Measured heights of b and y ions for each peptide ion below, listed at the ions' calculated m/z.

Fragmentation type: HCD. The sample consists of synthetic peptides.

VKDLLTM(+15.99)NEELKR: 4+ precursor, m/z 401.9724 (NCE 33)
152.111	2	y2 2+
175.119	100	y1
208.653	24	y3 2+
228.171	18	b2
228.644	2	b4 2+
273.174	2	y4 2+
303.214	52	y2
335.710	2	b6 2+
337.695	8	y5 2+
343.198	38	b3
346.175	4	y8 3+
394.717	41	y6 2+
416.298	57	y3
456.282	39	b4
468.234	55	y7 2+
502.605	1	y12 3+
518.758	48	y8 2+
545.341	84	y4
569.366	9	b5
575.300	4	y9 2+
674.383	53	y5
689.356	3	y11 2+
753.403	5	y12 2+
788.426	86	y6
935.461	4	y7
1036.509	1	y8

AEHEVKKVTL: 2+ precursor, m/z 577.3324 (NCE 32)
233.150	60	y2
338.146	30	b3
461.261	20	b8 2+
467.188	26	b4
477.293	100	y8 2+
511.785	25	b9 2+
566.257	22	b5
588.408	21	y5
816.519	27	y7
822.447	17	b7
921.515	24	b8
953.578	16	y8

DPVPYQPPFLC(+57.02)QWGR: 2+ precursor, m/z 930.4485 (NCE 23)
213.087	3	b2
232.140	1	y2
312.155	12	b3
409.208	1	b4
572.271	2	b5
580.787	5	y9 2+
644.816	2	y10 2+
700.330	26	b6
706.309	2	y5
774.874	100	y12 2+
824.409	11	y13 2+
872.935	1	y14 2+
1063.514	2	y8
1160.567	45	y9
1288.625	3	y10
1548.742	10	y12

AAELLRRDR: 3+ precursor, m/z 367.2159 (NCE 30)
143.081	31	b2
175.119	100	y1
223.627	5	y3 2+
290.146	8	y2
358.220	6	y5 2+
405.751	37	b7 2+
414.762	18	y6 2+
463.264	10	b8 2+
479.283	37	y7 2+
498.292	8	b5
514.802	45	y8 2+

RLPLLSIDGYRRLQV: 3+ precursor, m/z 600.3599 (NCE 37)
118.086	2	y1
270.192	9	b2
340.726	3	b6 2+
446.262	100	y7 2+
480.329	20	b4
503.775	2	y8 2+
515.330	3	y4
560.317	1	y9 2+
593.413	12	b5
603.833	2	y10 2+
642.875	2	b11 2+
660.375	4	y11 2+
680.445	16	b6
716.917	5	y12 2+
765.444	21	y13 2+
777.467	2	b13 2+
793.529	2	b7
821.986	8	y14 2+
891.516	8	y7
908.556	34	b8
965.578	1	b9

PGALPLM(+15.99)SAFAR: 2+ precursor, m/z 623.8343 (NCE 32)
155.081	17	b2
175.119	4	y1
226.119	100	b3
246.156	1	y2
339.203	26	b4
393.224	2	y3
436.255	2	b5
454.737	19	y8 2+
464.262	1	y4
511.279	6	y9 2+
551.294	5	y5
698.329	5	y6
811.413	4	y7
908.466	72	y8
1021.550	3	y9
1092.587	2	y10
1149.609	6	y11

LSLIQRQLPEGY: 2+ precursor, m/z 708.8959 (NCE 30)
182.081	10	y1
201.123	12	b2
239.103	11	y2
314.207	9	b3
368.145	5	y3
420.259	6	b7 2+
427.292	3	b4
465.198	90	y4
476.801	6	b8 2+
578.282	7	y5
711.451	6	b6
839.510	22	b7
862.442	12	y7
952.594	100	b8
990.500	28	y8
1103.584	18	y9
1178.689	9	b10
1216.668	6	y10
1235.711	3	b11
1303.700	4	y11

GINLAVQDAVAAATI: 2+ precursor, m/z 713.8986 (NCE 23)
132.102	19	y1
233.150	100	y2
285.156	35	b3
304.187	17	y3
398.240	45	b4
469.277	52	b5
568.345	55	b6
859.452	31	y9
958.520	23	y10
981.536	18	b10
1052.573	25	b11
1123.611	26	b12
1194.648	39	b13

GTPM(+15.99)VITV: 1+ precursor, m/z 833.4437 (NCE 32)
159.076	5	b2
219.134	20	y2
256.129	5	b3
403.165	27	b4
502.233	84	b5
615.317	33	b6
675.375	100	y6
716.365	11	b7

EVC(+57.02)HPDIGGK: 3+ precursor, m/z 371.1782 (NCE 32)
147.113	21	y1
204.134	21	y2
261.156	59	y3
293.663	10	y6 2+
362.193	17	y7 2+
374.240	56	y4
442.208	16	y8 2+
489.267	18	y5
586.320	100	y6
723.378	3	y7
738.288	1	b6

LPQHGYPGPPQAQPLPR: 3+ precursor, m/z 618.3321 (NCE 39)
175.119	16	y1
211.144	5	b2
241.658	3	y4 2+
272.172	23	y2
385.256	4	y3
425.714	3	b8 2+
453.761	8	y8 2+
474.240	3	b9 2+
476.262	6	b4
482.309	72	y4
502.288	21	y9 2+
533.283	12	b5
610.367	14	y5
681.404	37	y6
696.346	38	b6
809.463	17	y7
850.421	58	b8
906.516	100	y8
1003.568	5	y9
1060.590	3	y10